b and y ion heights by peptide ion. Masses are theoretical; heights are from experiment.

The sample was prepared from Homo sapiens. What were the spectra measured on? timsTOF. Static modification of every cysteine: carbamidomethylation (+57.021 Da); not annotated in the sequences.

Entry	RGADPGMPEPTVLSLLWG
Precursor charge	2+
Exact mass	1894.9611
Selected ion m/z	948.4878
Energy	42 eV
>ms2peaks
{262.119, 100} (y2+), {375.203, 27} (y3+), {400.194, 86} (b4+), {575.319, 64} (y5+), {685.309, 29} (b7+), {911.404, 32} (b9+), {985.572, 61} (y9+), {1109.504, 21} (b11+), {1114.614, 29} (y10+), {1208.573, 34} (b12+),
{1321.657, 55} (b13+)
$$$$

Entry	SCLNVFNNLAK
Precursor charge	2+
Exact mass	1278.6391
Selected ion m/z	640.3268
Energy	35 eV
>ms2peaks
{248.070, 45} (b2+), {361.154, 37} (b3+), {445.277, 67} (y4+), {475.197, 51} (b4+), {559.320, 52} (y5+), {574.265, 25} (b5+), {706.388, 100} (y6+), {805.457, 40} (y7+), {919.500, 24} (y8+), {949.420, 27} (b8+),
{1032.584, 50} (y9+)
$$$$

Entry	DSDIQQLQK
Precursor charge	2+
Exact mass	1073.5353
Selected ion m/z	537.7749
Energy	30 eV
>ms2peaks
{203.066, 49} (b2+), {275.171, 36} (y2+), {318.093, 24} (b3+), {388.255, 24} (y3+), {431.177, 22} (b4+), {516.314, 16} (y4+), {559.236, 26} (b5+), {644.373, 100} (y5+), {687.294, 49} (b6+), {757.457, 13} (y6+),
{800.378, 21} (b7+), {872.484, 13} (y7+), {928.437, 10} (b8+), {959.516, 24} (y8+)
$$$$

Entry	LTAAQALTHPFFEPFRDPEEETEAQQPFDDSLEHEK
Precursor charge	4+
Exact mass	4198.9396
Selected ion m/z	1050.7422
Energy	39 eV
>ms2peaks
{485.272, 60} (b5+), {542.257, 41} (y4+), {556.309, 40} (b6+), {608.778, 75} (y10++), {669.393, 35} (b7+), {672.807, 68} (y11++), {742.373, 22} (y6+), {770.441, 27} (b8+), {772.355, 52} (y13++), {907.500, 79} (b9+),
{971.994, 100} (b17++), {972.427, 57} (y8+), {1020.521, 57} (b18++), {1129.490, 42} (y19++), {1216.548, 48} (y10+), {1344.607, 52} (y11+), {1387.115, 56} (y23++), {1427.732, 16} (b13+), {1492.707, 23} (b26++)
$$$$

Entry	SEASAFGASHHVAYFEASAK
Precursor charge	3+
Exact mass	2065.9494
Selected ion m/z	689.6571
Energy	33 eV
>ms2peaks
{217.082, 24} (b2+), {288.119, 35} (b3+), {305.182, 28} (y3+), {375.151, 33} (b4+), {376.219, 22} (y4+), {446.188, 25} (b5+), {473.207, 17} (b10++), {493.253, 34} (y9++), {505.262, 18} (y5+), {541.736, 43} (b11++),
{561.783, 33} (y10++), {591.270, 34} (b12++), {593.257, 21} (b6+), {650.278, 20} (b7+), {652.330, 13} (y6+), {673.828, 67} (y12++), {708.321, 48} (b14++), {709.347, 15} (y13++), {737.857, 36} (y14++), {811.392, 70} (y15++),
{815.393, 21} (y7+), {846.376, 16} (b16++), {846.910, 38} (y16++), {881.895, 27} (b17++), {886.430, 20} (y8+), {890.426, 40} (y17++), {925.411, 19} (b18++), {925.945, 100} (y18++), {945.406, 38} (b10+), {985.499, 15} (y9+),
{990.466, 22} (y19++), {1082.465, 21} (b11+), {1122.558, 16} (y10+), {1181.533, 19} (b12+)
$$$$

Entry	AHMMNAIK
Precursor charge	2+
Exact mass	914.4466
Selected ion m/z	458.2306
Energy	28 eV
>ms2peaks
{260.197, 34} (y2+), {340.144, 26} (b3+), {471.184, 27} (b4+), {576.317, 19} (y5+), {585.227, 100} (b5+), {656.264, 18} (b6+), {707.358, 25} (y6+), {769.348, 36} (b7+)
$$$$

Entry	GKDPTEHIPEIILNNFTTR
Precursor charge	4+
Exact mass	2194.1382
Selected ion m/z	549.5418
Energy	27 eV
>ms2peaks
{276.167, 51} (y2+), {301.151, 72} (b3+), {377.214, 58} (y3+), {383.180, 51} (b7++), {433.230, 77} (y7++), {524.283, 33} (y4+), {552.770, 89} (b10++), {609.312, 100} (b11++), {628.294, 61} (b6+), {638.326, 55} (y5+),
{665.854, 34} (b12++), {722.396, 58} (b13++), {752.369, 28} (y6+), {765.353, 29} (b7+), {779.417, 72} (b14++), {865.453, 41} (y7+), {878.437, 34} (b8+), {978.537, 27} (y8+), {1104.532, 19} (b10+)
$$$$

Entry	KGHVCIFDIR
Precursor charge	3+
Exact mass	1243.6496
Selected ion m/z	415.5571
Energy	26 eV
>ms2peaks
{288.203, 73} (y2+), {323.183, 30} (b3+), {403.230, 54} (y3+), {422.251, 31} (b4+), {530.274, 63} (y8++), {550.298, 100} (y4+), {582.282, 36} (b5+), {663.382, 77} (y5+), {695.366, 44} (b6+), {823.413, 32} (y6+),
{922.482, 34} (y7+)
$$$$

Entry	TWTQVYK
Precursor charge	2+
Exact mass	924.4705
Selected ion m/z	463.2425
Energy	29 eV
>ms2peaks
{288.134, 22} (b2+), {310.176, 55} (y2+), {389.182, 16} (b3+), {409.245, 56} (y3+), {517.241, 6} (b4+), {537.303, 34} (y4+), {616.309, 9} (b5+), {638.351, 100} (y5+), {779.372, 9} (b6+), {824.430, 23} (y6+)
$$$$

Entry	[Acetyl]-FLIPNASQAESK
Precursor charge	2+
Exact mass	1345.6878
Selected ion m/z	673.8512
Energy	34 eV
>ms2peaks
{303.170, 100} (b2+), {363.187, 45} (y3+), {416.254, 37} (b3+), {434.225, 32} (y4+), {562.283, 44} (y5+), {649.315, 24} (y6+), {720.352, 56} (y7+), {834.395, 36} (y8+), {931.448, 60} (y9+), {984.515, 26} (b9+),
{1044.532, 15} (y10+)
$$$$

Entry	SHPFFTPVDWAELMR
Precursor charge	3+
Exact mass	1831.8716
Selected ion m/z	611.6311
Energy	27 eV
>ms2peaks
{419.243, 49} (y3+), {460.718, 52} (y7++), {469.219, 46} (b4+), {514.745, 83} (b9++), {548.286, 78} (y4+), {558.779, 100} (y9++), {607.785, 72} (b10++), {616.288, 24} (b5+), {619.323, 70} (y5+), {717.336, 28} (b6+),
{804.898, 47} (y13++), {805.403, 45} (y6+), {913.457, 21} (b8+), {920.429, 20} (y7+), {1019.498, 30} (y8+), {1028.484, 59} (b9+), {1116.551, 33} (y9+), {1214.563, 15} (b10+)
$$$$